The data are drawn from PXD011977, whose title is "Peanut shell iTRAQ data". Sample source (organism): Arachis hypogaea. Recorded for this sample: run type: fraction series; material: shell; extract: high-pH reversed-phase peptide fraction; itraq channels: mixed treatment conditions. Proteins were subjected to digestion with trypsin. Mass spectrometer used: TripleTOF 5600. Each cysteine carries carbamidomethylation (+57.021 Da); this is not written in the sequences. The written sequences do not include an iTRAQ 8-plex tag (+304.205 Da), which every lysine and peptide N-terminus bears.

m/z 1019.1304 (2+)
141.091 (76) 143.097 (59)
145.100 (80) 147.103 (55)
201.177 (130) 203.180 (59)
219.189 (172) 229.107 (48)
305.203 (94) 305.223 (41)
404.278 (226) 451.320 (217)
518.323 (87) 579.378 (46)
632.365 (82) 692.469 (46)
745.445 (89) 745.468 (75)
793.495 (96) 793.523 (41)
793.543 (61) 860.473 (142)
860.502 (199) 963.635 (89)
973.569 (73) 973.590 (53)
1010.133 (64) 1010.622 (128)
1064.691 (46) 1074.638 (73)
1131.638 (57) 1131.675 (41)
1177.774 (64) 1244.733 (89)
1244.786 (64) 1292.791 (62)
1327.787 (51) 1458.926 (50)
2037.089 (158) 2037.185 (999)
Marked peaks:
451.320	y1
579.378	y2
692.469	y3
793.495	y4
1292.791	y9
404.278	b1
518.323	b2
632.365	b3
745.445	b4
860.473	b5
973.569	b6
1131.638	b8
1244.733	b9
Candidates, best first:
1. VNNLDLTGITLQK (confident)
Modified residues: only the fixed ones | Precursor error: +18.2 ppm | Bond coverage: 11 of 12 | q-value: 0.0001 | Stretches of unproven order: T7-G8